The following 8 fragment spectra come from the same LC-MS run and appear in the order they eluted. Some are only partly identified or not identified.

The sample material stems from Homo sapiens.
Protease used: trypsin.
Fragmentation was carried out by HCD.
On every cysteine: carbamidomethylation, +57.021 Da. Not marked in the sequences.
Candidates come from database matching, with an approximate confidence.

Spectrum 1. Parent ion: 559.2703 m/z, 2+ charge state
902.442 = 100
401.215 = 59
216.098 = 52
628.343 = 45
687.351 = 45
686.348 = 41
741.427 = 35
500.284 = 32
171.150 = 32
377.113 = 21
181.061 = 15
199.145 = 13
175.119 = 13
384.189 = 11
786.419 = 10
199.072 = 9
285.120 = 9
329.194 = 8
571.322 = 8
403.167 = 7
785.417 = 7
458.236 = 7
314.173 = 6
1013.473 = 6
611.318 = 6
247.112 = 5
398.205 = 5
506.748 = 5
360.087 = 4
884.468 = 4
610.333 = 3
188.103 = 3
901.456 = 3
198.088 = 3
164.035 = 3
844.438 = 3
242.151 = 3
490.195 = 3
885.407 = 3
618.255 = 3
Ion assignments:
175.12 y_1 +R
401.22 y_3 +PE
500.28 y_4 +V
628.34 y_5 +Q
741.43 y_6 +L
901.46 y_7 +C
377.11 b_3 +SQ[Deamidated]C
490.20 b_4 +L
618.26 b_5 +Q
384.19 y_3-17
610.33 y_5-18
611.32 y_5-17
1013.47 y_8-17
506.75 y_8-18(2+)
199.07 b_2-18
360.09 b_3-17
403.17 int Q[Deamidated]CL
Suggested sequence: SQ[Deamidated]CLQVPER (firm)
Mods: deamidation on Q2; Elemental formula: C45H76N14O17S; Intensity explained: 41%; Residues the ladder does not order: S1-Q2, P7-E8

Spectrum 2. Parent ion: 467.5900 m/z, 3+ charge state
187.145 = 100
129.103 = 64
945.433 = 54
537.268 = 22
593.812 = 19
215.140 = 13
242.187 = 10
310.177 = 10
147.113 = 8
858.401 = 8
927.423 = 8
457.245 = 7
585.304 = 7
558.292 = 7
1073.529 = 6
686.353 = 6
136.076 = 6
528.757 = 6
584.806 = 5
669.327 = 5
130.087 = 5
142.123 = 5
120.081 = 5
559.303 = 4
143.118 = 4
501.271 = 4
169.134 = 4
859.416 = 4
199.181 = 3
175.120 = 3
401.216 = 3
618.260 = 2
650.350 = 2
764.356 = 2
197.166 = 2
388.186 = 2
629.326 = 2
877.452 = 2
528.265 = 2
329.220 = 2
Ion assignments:
147.11 y_1 +K
310.18 y_2 +Y
457.25 y_3 +F
558.29 y_4 +T
686.35 y_5 +Q
858.40 y_7 +GD
945.43 y_8 +S
1073.53 y_9 +K
537.27 y_9(2+)
593.81 y_10(2+) +I
650.35 y_11(2+) +I
215.14 b_2 +TI
129.10 y_1-18
130.09 y_1-17
669.33 y_5-17
927.42 y_8-18
528.27 y_9-18(2+)
528.76 y_9-17(2+)
584.81 y_10-18(2+)
187.15 a_2
242.19 int IK
329.22 int IKS
388.19 int KSGD
120.08 imm. F
136.08 imm. Y
585.30 y_10-18(2+)+i
Suggested sequence: TIIKSGDQTFYK (good)
Mods: none; Elemental formula: C64H101N15O20; Intensity explained: 90%; Residues the ladder does not order: G6-D7

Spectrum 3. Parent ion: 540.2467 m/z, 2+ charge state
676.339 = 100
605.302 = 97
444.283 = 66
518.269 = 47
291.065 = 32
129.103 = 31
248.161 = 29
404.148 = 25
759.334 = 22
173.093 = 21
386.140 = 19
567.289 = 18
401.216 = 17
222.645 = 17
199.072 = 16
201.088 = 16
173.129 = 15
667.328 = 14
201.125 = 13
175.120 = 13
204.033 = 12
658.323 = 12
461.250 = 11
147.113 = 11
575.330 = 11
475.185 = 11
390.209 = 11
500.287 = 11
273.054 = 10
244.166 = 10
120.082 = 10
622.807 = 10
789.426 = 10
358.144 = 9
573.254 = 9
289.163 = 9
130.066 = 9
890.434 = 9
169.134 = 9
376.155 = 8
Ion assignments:
175.12 y_1 +R
289.16 y_3 +GG
390.21 y_4 +T
461.25 y_5 +A
518.27 y_6 +G
605.30 y_7 +S
676.34 y_8 +A
789.43 y_9 +L
658.32 y_8-18
Suggested sequence: [Carbamyl]-CSLASGATGGR (good)
Mods: carbamylation on the N-terminus; Elemental formula: C40H70N16O17S; Intensity explained: 37%; Residues the ladder does not order: C1-S2

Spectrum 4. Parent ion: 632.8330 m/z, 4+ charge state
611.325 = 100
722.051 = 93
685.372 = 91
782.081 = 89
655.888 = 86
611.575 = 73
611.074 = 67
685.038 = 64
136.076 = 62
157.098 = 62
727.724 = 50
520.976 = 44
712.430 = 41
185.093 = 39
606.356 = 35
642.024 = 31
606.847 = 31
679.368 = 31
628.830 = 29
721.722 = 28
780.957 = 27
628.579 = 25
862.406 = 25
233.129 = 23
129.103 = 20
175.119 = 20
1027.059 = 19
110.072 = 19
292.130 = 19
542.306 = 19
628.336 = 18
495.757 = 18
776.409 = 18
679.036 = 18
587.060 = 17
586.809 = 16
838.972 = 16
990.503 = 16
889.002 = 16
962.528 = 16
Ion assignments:
175.12 y_1 +R
542.31 y_9(2+)
606.36 y_10(2+) +K
655.89 y_11(2+) +V
712.43 y_12(2+) +L
780.96 y_13(2+) +H
520.98 y_13(3+)
889.00 y_15(2+) +TD
962.53 y_16(2+) +F
642.02 y_16(3+)
1027.06 y_17(2+) +E
685.04 y_17(3+)
727.72 y_18(3+) +Q
782.08 y_19(3+) +Y
586.81 y_19(4+)
611.07 y_20(4+) +P
185.09 b_2 +SP
157.10 a_2
628.34 prec-18(4+)
628.58 prec-17(4+)
292.13 int YQ
110.07 imm. H
136.08 imm. Y
587.06 y_19(4+)+i
611.33 y_20(4+)+i
611.58 y_20(4+)+2i
628.83 prec-17(4+)+i
685.37 y_17(3+)+i
Suggested sequence: SPYQEFTDHLVKTHTRVSVQR (firm)
Mods: none; Elemental formula: C111H174N34O34; Intensity explained: 78%; Residues the ladder does not order: T7-D8, T13-Q20

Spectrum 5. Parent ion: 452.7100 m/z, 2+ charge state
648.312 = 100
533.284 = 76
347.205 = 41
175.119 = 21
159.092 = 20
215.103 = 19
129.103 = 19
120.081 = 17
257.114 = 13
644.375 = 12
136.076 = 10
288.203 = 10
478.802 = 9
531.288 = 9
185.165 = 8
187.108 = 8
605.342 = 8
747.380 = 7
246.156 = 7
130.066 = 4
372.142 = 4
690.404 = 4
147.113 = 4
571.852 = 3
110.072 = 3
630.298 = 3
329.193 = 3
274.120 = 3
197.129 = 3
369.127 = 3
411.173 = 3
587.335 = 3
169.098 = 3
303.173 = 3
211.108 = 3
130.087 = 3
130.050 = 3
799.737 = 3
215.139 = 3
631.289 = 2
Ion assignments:
175.12 y_1 +R
246.16 y_2 +A
347.21 y_3 +T
533.28 y_4 +W
648.31 y_5 +D
747.38 y_6 +V
257.11 b_2 +[Acetyl]-DV
372.14 b_3 +D
329.19 y_3-18
630.30 y_5-18
631.29 y_5-17
130.05 a_1
187.11 int VD-28
215.10 int VD
159.09 imm. W
Suggested sequence: [Acetyl]-DVDWTAR (good)
Mods: acetylation on the N-terminus; Elemental formula: C39H57N11O14; Intensity explained: 68%; Residues the ladder does not order: none

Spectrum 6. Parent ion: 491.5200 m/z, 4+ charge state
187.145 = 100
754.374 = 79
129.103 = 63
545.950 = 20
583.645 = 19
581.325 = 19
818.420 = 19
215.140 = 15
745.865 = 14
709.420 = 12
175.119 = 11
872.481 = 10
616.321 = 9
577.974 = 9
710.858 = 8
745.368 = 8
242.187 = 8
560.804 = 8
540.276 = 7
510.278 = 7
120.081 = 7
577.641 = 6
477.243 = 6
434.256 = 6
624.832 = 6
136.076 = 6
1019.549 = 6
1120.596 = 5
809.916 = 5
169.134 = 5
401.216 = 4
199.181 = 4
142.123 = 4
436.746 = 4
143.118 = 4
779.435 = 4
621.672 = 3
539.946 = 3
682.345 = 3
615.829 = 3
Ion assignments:
175.12 y_1 +R
434.26 y_3 +MK
581.33 y_4 +F
709.42 y_5 +K
872.48 y_6 +Y
436.75 y_6(2+)
1019.55 y_7 +F
510.28 y_7(2+)
1120.60 y_8 +T
560.80 y_8(2+)
624.83 y_9(2+) +Q
682.35 y_10(2+) +D
710.86 y_11(2+) +G
754.37 y_12(2+) +S
818.42 y_13(2+) +K
545.95 y_13(3+)
583.65 y_14(3+) +I
215.14 b_2 +TI
615.83 y_9-18(2+)
616.32 y_9-17(2+)
745.37 y_12-18(2+)
745.87 y_12-17(2+)
187.15 a_2
242.19 int IK
120.08 imm. F
136.08 imm. Y
Suggested sequence: TIIKSGDQTFYKFMKR (firm)
Mods: none; Elemental formula: C90H143N23O24S; Intensity explained: 76%; Residues the ladder does not order: T1-I2, M14-K15

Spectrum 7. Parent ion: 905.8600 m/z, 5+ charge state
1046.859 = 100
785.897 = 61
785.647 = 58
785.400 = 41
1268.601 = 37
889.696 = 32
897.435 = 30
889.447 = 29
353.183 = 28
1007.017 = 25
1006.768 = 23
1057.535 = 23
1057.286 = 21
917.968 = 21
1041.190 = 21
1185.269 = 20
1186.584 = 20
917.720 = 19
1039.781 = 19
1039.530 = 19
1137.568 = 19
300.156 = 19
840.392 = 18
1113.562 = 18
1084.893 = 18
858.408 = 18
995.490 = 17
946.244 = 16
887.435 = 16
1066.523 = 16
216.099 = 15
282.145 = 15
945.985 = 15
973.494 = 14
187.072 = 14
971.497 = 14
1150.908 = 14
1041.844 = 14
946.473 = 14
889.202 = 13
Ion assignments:
1046.86 y_26(3+)
1113.56 y_28(3+) +SL
1185.27 y_30(3+) +SQ
187.07 b_2 +EG
300.16 b_3 +I
858.41 b_8
971.50 b_9 +L
1186.58 b_11 +SQ
282.15 b_3-18
353.18 b_4-18
840.39 b_8-18
Suggested sequence: EGIAMDQLLSQSLPNDGDEKYEKTIIKSGDQTFYKFMKR picked at isotope +1 (tentative)

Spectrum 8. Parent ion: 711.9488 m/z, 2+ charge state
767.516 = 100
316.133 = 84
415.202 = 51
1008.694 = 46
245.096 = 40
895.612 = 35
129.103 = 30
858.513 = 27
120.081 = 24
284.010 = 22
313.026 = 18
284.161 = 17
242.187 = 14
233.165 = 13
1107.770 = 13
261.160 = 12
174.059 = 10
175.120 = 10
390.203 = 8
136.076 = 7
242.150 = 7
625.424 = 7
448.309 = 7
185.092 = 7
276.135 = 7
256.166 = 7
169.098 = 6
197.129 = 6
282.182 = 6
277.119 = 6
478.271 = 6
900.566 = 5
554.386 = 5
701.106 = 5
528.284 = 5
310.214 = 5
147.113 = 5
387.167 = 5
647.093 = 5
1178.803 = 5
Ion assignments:
175.12 y_1 +R
767.52 y_7
895.61 y_8 +K
448.31 y_8(2+)
1008.69 y_9 +L
1107.77 y_10 +V
554.39 y_10(2+)
1178.80 y_11 +A
625.42 y_12(2+) +A
174.06 b_1 +[Acetyl]-M
245.10 b_2 +A
316.13 b_3 +A
415.20 b_4 +V
528.28 b_5 +L
197.13 int PV
242.15 int AAV
242.19 int LK
310.21 int PVL
Suggested sequence: [Acetyl]-MAAVLKPVLLGLR (firm)
Mods: acetylation on the N-terminus; Elemental formula: C66H119N17O15S; Intensity explained: 65%; Residues the ladder does not order: P7-L12